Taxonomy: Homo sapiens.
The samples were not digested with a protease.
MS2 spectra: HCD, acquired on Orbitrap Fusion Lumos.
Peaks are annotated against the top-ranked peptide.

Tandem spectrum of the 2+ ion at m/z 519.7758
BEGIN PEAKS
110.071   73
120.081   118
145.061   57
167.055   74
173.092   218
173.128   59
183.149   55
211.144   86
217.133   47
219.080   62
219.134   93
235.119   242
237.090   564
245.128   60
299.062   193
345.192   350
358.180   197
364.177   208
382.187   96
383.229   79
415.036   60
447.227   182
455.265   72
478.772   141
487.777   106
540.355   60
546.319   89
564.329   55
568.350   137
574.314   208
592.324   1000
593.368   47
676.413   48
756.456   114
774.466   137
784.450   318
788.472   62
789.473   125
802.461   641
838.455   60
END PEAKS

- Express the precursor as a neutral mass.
  The calculation (m/z − 1.00728) × 2 returns 1037.537 Da.

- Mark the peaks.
  237.090 is y2, 447.227 is y4, 235.119 is b2, 382.187 is b3, 592.324 is b5, 345.192 is b6(2+), 802.461 is b7, 173.092 is y2-64, 219.080 is y2-18, 383.229 is y4-64, 593.368 is y6-64, 364.177 is b3-18, 574.314 is b5-18, 784.450 is b7-18, 564.329 is a5, 774.466 is a7, 487.777 is prec-64(2+), 183.149 is PL-28 internal, 211.144 is PL internal, 217.133 is PF-28 internal, 245.128 is PF internal, 358.180 is PLM(+15.99) internal, 455.265 is PFPL internal, 110.071 is Imm-H, 120.081 is Imm-F

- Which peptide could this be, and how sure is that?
  HPFPLPLM(+15.99)A
Estimated confidence: almost certain, 99%

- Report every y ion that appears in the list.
  y2 and y4.